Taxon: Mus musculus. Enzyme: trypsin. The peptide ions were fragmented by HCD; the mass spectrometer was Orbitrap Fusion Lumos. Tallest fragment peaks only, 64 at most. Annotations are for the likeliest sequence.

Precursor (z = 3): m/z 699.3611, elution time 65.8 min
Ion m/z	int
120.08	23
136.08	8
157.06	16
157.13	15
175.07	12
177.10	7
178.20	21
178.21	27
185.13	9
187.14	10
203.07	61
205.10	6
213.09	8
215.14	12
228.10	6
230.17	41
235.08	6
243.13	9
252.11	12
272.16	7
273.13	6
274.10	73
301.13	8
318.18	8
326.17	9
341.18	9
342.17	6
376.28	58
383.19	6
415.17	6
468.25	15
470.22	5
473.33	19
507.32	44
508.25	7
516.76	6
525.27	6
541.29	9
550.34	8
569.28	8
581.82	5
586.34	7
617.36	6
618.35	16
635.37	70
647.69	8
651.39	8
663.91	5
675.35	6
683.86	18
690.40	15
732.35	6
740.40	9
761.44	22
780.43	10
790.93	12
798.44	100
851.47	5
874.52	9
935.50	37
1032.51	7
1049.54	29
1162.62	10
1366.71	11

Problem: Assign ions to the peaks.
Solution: 376.28 = y1, 507.32 = y2, 635.37 = y3, 798.44 = y4, 935.50 = y5, 468.25 = y5^2, 1049.54 = y6, 525.27 = y6^2, 1162.62 = y7, 581.82 = y7^2, 1366.71 = y9, 683.86 = y9^2, 740.40 = y10^2, 790.93 = y11^2, 203.07 = b2, 274.10 = b3, 617.36 = y3-18, 618.35 = y3-17, 780.43 = y4-18, 1032.51 = y6-17, 516.76 = y6-17^2, 675.35 = y9-17^2, 175.07 = a2, 157.13 = int AL-28, 177.10 = int GF-28, 185.13 = int AL, 187.14 = int TL-28, 205.10 = int GF, 215.14 = int TL, 243.13 = int LE, 252.11 = int NH, 272.16 = int TLG, 273.13 = int HY-28, 301.13 = int HY, 318.18 = int LGF, 415.17 = int NHY, 120.08 = immonium F, 136.08 = immonium Y, 230.17 = intact tag

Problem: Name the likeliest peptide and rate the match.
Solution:
1. SDALETLGFLNHYQMK[TMT6plex]	near certain, 99%

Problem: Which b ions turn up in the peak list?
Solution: b2 and b3.

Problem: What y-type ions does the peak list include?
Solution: y1, y2, y3, y4, y5, y6, y7, y9, y10 and y11.

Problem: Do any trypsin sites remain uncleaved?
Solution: No.